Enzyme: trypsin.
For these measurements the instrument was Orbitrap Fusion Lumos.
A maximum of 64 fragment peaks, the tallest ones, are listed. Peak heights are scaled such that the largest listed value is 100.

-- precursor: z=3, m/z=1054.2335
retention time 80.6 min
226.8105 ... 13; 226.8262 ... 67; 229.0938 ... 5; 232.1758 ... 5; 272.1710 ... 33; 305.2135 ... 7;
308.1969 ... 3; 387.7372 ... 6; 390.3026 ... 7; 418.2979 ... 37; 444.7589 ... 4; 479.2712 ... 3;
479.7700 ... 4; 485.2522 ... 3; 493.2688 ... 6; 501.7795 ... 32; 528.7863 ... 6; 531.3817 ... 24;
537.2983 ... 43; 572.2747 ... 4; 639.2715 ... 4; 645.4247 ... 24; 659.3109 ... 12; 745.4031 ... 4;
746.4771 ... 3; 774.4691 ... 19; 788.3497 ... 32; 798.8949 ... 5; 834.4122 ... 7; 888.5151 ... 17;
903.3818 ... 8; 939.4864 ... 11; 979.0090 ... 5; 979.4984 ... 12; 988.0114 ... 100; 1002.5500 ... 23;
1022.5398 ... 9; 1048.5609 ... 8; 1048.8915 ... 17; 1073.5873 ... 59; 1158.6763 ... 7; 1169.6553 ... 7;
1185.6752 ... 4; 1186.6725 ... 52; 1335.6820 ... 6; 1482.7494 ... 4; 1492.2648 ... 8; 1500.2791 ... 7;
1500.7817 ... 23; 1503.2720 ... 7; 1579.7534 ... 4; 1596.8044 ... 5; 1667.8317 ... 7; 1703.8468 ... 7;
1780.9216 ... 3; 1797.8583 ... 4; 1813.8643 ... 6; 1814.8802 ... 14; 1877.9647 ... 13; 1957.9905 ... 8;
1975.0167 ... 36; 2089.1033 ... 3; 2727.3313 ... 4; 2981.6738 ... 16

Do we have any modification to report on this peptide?
Yes. To be listed: a TMTpro tag on the N-terminus and a TMTpro tag on K15.

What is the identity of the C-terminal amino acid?
Arginine, symbol R.

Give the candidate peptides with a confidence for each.
1. [TMTpro]-LLNENNALPPLANFK[TMTpro]DESGNEPR: 99%

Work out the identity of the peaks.
  988.0114 y15++
  1073.5873 b7+
  1186.6725 b8+
  418.2979 b1+
  1975.0167 y15+
  272.1710 y2+
  788.3497 y7+
  531.3817 b2+
  645.4247 b3+
  1002.5500 b6+
  774.4691 b4+
  888.5151 b5+
  1048.8915 precursor-NH3+++ 13C
  1877.9647 y14+
  979.4984 y15-NH3++
  659.3109 y6+
  939.4864 y14++
  903.3818 y8+
  1957.9905 y15-NH3+
  1048.5609 precursor-NH3+++
  1667.8317 y12+
  305.2135 intact tag
  390.3026 a1+
  1169.6553 b8-NH3+
  1158.6763 a8+
  834.4122 y12++
  1335.6820 y9+
  229.0938 NN internal
  798.8949 y11++
  979.0090 y15-H2O++
  1596.8044 y11+
  1579.7534 y11-NH3+
  572.2747 y5+
  1482.7494 y10+
  746.4771 a4+
  308.1969 LPP internal
  1780.9216 y13+